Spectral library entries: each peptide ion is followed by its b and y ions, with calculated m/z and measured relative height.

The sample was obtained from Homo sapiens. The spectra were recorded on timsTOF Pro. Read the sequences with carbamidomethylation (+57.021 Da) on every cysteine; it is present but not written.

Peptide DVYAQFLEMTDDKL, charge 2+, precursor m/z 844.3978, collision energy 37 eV
260.197	32	y2
378.166	70	b3
449.203	73	b4
490.251	45	y4
577.262	17	b5
591.298	70	y5
722.339	100	y6
724.330	61	b6
837.414	15	b7
851.382	15	y7
964.466	17	y8
966.457	20	b8
1111.534	25	y9
1198.545	21	b10
1239.593	42	y10
1310.630	39	y11

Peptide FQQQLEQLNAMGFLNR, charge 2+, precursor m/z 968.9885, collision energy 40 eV
276.134	55	b2
289.162	52	y2
402.246	42	y3
404.193	28	b3
532.251	47	b4
549.314	47	y4
606.336	66	y5
645.336	43	b5
737.376	40	y6
774.378	41	b6
808.413	31	y7
902.437	40	b7
922.456	100	y8
1015.521	68	b8
1035.540	28	y9
1200.601	15	b10
1292.642	24	y11
1388.663	37	b12
1405.726	41	y12

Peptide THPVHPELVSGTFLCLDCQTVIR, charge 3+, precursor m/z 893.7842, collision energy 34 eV
239.114	71	b2
288.203	40	y2
399.698	26	b7^2
488.319	40	y4
505.775	60	b9^2
549.291	63	b10^2
572.294	22	b5
582.779	74	y9^2
616.378	28	y5
628.325	60	b12^2
639.321	32	y10^2
701.859	66	b13^2
758.401	49	b14^2
776.408	35	y6
791.889	62	y13^2
838.417	43	b15^2
884.940	48	y15^2
891.435	11	y7
894.959	40	b16^2
911.473	70	b8
1004.519	100	y8
1010.542	27	b9
1032.488	32	b18^2
1054.529	45	y18^2
1147.041	23	b20^2
1164.550	48	y9
1221.119	44	y21^2
1277.634	11	y10

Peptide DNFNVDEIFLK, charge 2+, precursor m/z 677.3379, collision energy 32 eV
377.146	100	b3
407.265	47	y3
491.188	65	b4
520.349	41	y4
590.257	36	b5
649.392	48	y5
764.419	68	y6
834.326	21	b7
863.487	31	y7
977.530	16	y8
1124.599	53	y9

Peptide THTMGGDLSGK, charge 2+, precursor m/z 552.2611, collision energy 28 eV
239.114	99	b2
340.162	43	b3
404.250	52	y4
633.320	58	y7
700.272	45	b7
764.361	35	y8
813.356	7	b8
865.408	100	y9
900.388	23	b9

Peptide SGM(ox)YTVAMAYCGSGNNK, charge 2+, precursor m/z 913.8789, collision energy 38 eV
556.207	91	b5
655.276	92	b6
736.304	100	y7
899.368	57	y8
970.405	93	y9
1101.445	34	y10

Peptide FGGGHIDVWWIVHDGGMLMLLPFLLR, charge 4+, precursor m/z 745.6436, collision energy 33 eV
323.208	98	y5^2
548.355	69	y4
645.408	18	y5
783.378	40	b8
867.413	82	b16^2
871.576	54	y7
932.933	100	b17^2
989.475	62	b18^2
1054.995	54	b19^2
1367.690	20	b12

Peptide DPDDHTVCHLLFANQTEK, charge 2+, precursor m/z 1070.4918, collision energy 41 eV
580.200	100	b5
619.305	48	y5
681.247	79	b6
690.342	54	y6
780.316	70	b7
940.346	87	b8
1303.574	63	b11

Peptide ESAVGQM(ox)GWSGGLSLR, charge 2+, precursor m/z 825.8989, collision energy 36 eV
288.119	100	b3
375.235	53	y3
444.209	35	b5
488.319	68	y4
602.362	52	y6
689.394	47	y7
719.303	45	b7
776.324	73	b8
875.473	14	y8
932.495	6	y9
1079.530	43	y10
1264.610	32	y12

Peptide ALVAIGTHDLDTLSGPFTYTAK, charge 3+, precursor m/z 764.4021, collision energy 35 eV
284.197	47	b3
319.198	33	y3
355.234	84	b4
414.219	100	y7^2
442.729	83	y8^2
468.318	39	b5
482.261	52	y4
542.787	29	y10^2
553.796	52	b11^2
583.309	38	y5
593.311	53	y11^2
604.320	51	b12^2
704.378	62	b14^2
730.377	86	y6
763.446	26	b8
764.880	42	y14^2
827.430	39	y7
833.410	18	y15^2
878.473	25	b9
883.933	48	y16^2
884.451	28	y8
912.444	62	y17^2
968.986	40	y18^2
971.483	56	y9
991.557	36	b10
1004.505	75	y19^2
1054.039	50	y20^2
1084.567	36	y10
1106.584	22	b11
1207.632	30	b12
1300.642	4	y12
1320.716	45	b13
1464.769	17	b15

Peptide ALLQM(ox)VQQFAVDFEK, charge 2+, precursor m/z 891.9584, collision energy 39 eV
423.224	48	y3
426.271	56	b4
538.251	88	y4
573.307	60	b5
637.319	72	y5
672.375	31	b6
708.356	80	y6
800.433	98	b7
855.425	100	y7
928.492	40	b8
983.483	84	y8
1111.542	78	y9
1210.610	93	y10
1357.646	28	y11